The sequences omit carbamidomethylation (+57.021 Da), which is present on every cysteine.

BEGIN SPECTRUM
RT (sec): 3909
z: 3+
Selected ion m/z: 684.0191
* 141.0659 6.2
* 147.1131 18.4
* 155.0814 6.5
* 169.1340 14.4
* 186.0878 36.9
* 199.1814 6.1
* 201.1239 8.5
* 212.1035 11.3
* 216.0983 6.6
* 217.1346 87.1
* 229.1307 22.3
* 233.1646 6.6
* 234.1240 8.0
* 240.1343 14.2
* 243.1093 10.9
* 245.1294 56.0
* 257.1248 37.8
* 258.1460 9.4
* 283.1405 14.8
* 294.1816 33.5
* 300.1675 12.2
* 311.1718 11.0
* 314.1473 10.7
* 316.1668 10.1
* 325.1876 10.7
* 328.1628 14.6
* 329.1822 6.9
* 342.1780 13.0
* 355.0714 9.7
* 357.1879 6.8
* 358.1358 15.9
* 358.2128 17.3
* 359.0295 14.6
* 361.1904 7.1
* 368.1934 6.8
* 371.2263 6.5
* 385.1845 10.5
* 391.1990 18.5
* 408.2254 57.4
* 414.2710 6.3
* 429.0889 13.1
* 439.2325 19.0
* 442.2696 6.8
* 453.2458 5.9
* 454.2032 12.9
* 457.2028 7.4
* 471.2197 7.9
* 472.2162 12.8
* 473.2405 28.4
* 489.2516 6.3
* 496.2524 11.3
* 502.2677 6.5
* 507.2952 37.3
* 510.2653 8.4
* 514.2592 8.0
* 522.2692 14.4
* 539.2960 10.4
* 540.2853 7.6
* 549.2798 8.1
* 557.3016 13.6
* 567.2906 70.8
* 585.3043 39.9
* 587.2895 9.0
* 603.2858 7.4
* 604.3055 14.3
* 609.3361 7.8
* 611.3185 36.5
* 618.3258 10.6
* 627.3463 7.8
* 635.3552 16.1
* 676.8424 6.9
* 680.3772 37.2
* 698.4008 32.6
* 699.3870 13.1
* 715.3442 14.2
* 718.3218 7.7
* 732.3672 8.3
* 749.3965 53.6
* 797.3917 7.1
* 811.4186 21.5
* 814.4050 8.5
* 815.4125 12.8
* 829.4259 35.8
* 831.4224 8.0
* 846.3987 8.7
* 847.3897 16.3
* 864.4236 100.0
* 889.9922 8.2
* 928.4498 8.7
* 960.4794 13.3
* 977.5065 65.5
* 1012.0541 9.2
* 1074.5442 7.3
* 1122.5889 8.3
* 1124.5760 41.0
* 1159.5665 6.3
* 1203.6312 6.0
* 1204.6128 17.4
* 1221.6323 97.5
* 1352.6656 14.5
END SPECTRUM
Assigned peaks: 147.1131 is y1, 186.0878 is b3, 201.1239 is SL internal, 216.0983 is AGS internal, 217.1346 is PF-CO internal, 229.1307 is a4, 240.1343 is GSL-H2O internal, 243.1093 is NQ internal, 245.1294 is PF internal, 257.1248 is b4, 258.1460 is GSL internal, 294.1816 is y2, 300.1675 is a5, 328.1628 is b5, 329.1822 is AGSL internal, 342.1780 is NQV internal, 357.1879 is a6, 358.1358 is DNQ internal, 358.2128 is PFL internal, 361.1904 is VNF internal, 385.1845 is b6, 391.1990 is y3-NH3, 408.2254 is y3, 454.2032 is b7-H2O, 457.2028 is DNQV internal, 471.2197 is LDNQ internal, 472.2162 is b7, 473.2405 is PFLD internal, 489.2516 is IMPF internal, 507.2952 is y4, 557.3016 is a8, 567.2906 is b8-H2O, 585.3043 is b8, 611.3185 is y10++, 618.3258 is y5-NH3, 635.3552 is y5, 676.8424 is y11++, 680.3772 is b9-H2O, 715.3442 is PFLDNQ internal, 732.3672 is y6-NH3, 749.3965 is y6, 811.4186 is b10-H2O, 829.4259 is b10, 847.3897 is y7-NH3, 864.4236 is y7, 960.4794 is y8-NH3, 977.5065 is y8, 1124.5760 is y9, 1204.6128 is y10-NH3, 1221.6323 is y10, 1352.6656 is y11
Assignment: AGGAAGSLIMPFLDNQVNFK (prob. 0.99)
Chemical formula: C92H144N24O27S; Calculated monoisotopic mass: 2049.0353 Da; Mass error: +0.1 ppm; Matched intensity: 74%; Measured neutral mass: 2049.035 Da

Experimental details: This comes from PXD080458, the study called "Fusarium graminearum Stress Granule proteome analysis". This sample is of Fusarium graminearum origin. Sample conditions: extract: stress granule-enriched fraction. Protease for the digest: trypsin. The mass spectrometer was Q Exactive.